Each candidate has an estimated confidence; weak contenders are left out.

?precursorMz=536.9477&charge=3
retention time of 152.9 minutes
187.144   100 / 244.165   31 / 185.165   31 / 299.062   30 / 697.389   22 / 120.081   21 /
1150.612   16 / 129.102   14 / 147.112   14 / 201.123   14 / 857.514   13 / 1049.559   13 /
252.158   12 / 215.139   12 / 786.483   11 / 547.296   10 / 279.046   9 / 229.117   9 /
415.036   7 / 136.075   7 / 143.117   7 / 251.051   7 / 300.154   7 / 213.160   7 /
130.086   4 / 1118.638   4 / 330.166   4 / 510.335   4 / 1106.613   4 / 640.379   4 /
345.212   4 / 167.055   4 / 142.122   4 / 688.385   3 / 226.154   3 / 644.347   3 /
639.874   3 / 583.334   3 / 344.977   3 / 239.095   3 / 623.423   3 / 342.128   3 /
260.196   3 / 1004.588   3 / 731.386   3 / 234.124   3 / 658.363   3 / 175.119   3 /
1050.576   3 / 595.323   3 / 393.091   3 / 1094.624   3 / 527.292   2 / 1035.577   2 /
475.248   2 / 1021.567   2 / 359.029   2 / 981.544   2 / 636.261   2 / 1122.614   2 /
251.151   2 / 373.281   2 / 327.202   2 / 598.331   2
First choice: LVC(+45.99)ENFAYLHLLK
Match probability: 99%
Competing matches: none close
Modifications: methylthio (MMTS) blocking on C3
Chemical formula: C75H117N17O18S2
Monoisotopic mass: 1607.8204 Da
Error: +0.5 ppm
Matched intensity: 49%
Bond coverage: 10 of 12
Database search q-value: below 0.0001
From protein: Pre-rRNA-processing protein RIX1 (RIX1, P38883)
Interpreted peaks:
120.081: F immonium
129.102: y1-18
130.086: y1-17
136.075: Y immonium
147.112: y1
185.165: a2
187.144: y3^2
213.160: b2
251.051: internal C(+45.99)E-28
251.151: internal LH
260.196: y2
279.046: internal C(+45.99)E
373.281: y3
393.091: internal C(+45.99)EN
510.335: y4
527.292: internal YLHL
623.423: y5
786.483: y6
857.514: y7
1004.588: y8
1118.638: y9

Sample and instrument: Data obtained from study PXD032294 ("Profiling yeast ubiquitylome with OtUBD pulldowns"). Organism: Saccharomyces cerevisiae. Conditions of this sample: material: whole cell lysate, affinity pulldown eluate; medium: YPD; time: mid-exponential phase. enzyme=trypsin. Data acquired on Q Exactive.